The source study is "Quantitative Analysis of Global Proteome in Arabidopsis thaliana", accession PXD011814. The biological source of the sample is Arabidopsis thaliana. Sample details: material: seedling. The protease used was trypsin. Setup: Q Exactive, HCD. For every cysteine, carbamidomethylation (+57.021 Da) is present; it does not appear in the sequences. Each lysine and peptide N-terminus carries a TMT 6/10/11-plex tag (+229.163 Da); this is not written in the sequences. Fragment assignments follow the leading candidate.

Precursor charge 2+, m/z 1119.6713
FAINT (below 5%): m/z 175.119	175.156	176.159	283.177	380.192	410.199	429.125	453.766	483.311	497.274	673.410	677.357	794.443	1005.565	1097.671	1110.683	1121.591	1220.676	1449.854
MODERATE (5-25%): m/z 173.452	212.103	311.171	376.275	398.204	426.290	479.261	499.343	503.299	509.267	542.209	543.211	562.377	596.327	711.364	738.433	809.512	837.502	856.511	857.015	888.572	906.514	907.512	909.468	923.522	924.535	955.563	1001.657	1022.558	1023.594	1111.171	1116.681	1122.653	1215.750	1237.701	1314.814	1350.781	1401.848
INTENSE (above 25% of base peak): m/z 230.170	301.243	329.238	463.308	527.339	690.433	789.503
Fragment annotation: PN internal (212.103), intact tag (230.170), a1 (301.243), PNV internal (311.171), b1 (329.238), y1 (376.275), PNVS internal (398.204), b2 (426.290), y2 (463.308), PNVSV internal (497.274), a3 (499.343), b3 (527.339), y3 (562.377), y4-NH3 (673.410), y4 (690.433), b5 (738.433), y5 (789.503), a6 (809.512), b6 (837.502), y14++ (856.511), y14++ isotope (857.015), y6 (888.572), b7-NH3 (907.512), b7 (924.535), y16++ (955.563), y7 (1001.657), b8 (1023.594), precursor-NH3++ (1111.171), y8 (1116.681), y9 (1215.750), b10-NH3 (1220.676), b10 (1237.701), y10 (1314.814), b11 (1350.781), y11 (1401.848), b12 (1449.854)
Interpretation: VPTPNVSVVDLVVQVSK
Estimated probability: 99%
Mods: only the fixed ones | Chemical formula: C96[13C]8H178N22[15N]2O29 | Bonds covered: 15 of 16 | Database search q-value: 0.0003 | Neutral mass: 2237.328 Da